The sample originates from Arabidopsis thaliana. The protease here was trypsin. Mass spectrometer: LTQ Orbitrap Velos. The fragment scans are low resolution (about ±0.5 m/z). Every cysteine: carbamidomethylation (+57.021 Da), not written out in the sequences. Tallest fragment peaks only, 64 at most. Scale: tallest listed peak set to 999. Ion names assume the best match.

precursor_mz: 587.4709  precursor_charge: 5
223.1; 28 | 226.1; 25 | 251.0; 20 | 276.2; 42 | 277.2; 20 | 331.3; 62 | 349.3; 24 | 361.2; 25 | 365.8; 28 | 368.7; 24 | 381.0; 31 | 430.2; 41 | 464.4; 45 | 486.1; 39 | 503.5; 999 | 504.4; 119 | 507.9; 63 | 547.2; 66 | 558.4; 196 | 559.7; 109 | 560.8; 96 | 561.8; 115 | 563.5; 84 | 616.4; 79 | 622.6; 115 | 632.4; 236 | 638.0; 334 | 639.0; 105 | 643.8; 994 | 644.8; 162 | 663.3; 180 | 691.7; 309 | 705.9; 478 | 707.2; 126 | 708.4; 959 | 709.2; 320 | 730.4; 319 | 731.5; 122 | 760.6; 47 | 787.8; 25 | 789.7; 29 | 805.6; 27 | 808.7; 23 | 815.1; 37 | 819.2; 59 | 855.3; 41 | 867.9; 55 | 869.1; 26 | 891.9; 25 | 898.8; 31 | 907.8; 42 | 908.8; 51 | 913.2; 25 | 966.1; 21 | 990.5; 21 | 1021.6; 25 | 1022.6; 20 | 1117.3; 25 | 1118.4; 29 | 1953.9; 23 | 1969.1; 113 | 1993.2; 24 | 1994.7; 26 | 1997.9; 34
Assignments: 331.3 [y3 +PSK] | 558.4 [y5 +VQ] | 730.4 [y7 +GD] | 365.8 [y7^2] | 503.5 [y9^2 +FK] | 707.2 [y12^2 +YED] | 819.2 [y14^2 +HS] | 708.4 [y18^3] | 547.2 [b5] | 907.8 [b15^2] | 643.8 [b16^3 +D] | 731.5 [y7 M+1]
Shortlist:
#1 NGNM[+15.9949]NHKPQYPHSYEDFKGDVQPSK	very high, 98%
Mods: oxidation on M4
Theoretical neutral mass: 2932.3199 Da
Mass error: -0.6 ppm
Backbone bonds with an ion: 9 of 24
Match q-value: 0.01
Stretches of unproven order: N1-N5, H6-K7, P8-P11, H12-S13, Y14-E15, F17-K18, G19-D20, V21-Q22, P23-K25